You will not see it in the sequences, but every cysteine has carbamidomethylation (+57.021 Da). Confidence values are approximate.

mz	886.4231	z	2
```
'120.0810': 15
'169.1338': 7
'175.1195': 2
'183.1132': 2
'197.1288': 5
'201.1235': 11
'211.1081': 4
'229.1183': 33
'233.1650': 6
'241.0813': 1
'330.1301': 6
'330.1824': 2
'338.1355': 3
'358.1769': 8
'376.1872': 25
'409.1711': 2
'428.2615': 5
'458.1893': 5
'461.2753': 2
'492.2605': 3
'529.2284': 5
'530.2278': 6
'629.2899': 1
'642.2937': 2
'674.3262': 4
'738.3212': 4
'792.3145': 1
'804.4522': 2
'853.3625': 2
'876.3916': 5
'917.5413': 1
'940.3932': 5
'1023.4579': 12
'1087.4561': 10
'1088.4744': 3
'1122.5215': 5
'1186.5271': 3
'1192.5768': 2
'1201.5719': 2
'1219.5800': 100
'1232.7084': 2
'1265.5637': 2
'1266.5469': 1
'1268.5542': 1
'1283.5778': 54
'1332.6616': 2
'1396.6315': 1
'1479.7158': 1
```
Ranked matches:
* EVFIPVFSDMDVAM[Oxidation]R (95%)
Mods: oxidation on M14; Formula: C79H122N18O24S2; Theoretical neutral mass: 1770.8321 Da; Precursor mass error: -0.2 ppm; Bond coverage: 10 of 14; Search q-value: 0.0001; Organism: Trichoplusia ni; Order taken from the database: E1-V2, M10-D11, V12-M14
Annotation:
ion	m/z
y11-CH4SO	1219.5800
y11	1283.5778
b2	229.1183
b3	376.1872
Imm-F	120.0810
y9-CH4SO	1023.4579
a2	201.1235
y9	1087.4561
b3-H2O	358.1769
internal-PV-CO	169.1338
y4-CH4SO	428.2615
y8	940.3932
internal-PV	197.1288
y8-CH4SO	876.3916
y10-CH4SO	1122.5215
y6	738.3212
b2-H2O	211.1081
y6-CH4SO	674.3262
y10	1186.5271
y4	492.2605
y11-H2O	1265.5637
y11^2	642.2937
y12-CH4SO	1332.6616
y7	853.3625
y1	175.1195
y11-NH3	1266.5469

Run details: The study's record names Spodoptera frugiperda and Trichoplusia ni. Conditions of this sample: strain: High Five; material: cells; extract: tryptic peptides, high pH reversed-phase prefractionated; method: MaxQuant Andromeda peak list, HCD FTMS. The proteins had been digested by trypsin. Multiply charged fragments may be listed at their singly charged m/z, since the data were charge-deconvoluted.